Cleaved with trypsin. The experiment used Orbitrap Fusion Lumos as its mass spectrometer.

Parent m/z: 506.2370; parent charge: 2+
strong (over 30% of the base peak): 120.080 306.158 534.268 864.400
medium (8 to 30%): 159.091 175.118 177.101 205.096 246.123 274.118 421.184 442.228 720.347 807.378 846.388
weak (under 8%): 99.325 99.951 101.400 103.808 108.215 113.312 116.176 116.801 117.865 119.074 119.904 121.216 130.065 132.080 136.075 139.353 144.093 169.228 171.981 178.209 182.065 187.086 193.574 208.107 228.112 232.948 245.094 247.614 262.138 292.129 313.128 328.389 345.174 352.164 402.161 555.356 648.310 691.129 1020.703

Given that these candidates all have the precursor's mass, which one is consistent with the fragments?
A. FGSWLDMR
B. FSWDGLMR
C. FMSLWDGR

The answer is A. Series b and y, matched ions: 9 for A, 4 for B and 2 for C.

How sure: firm
Assigned peaks: [(175.118, "y1"), (306.158, "y2"), (421.184, "y3"), (534.268, "y4"), (720.347, "y5"), (807.378, "y6"), (864.400, "y7"), (205.096, "b2"), (292.129, "b3"), (352.164, "y5-NH3++"), (846.388, "y7-H2O"), (187.086, "b2-H2O"), (274.118, "b3-H2O"), (177.101, "a2"), (120.080, "imm(F)"), (159.091, "imm(W)")]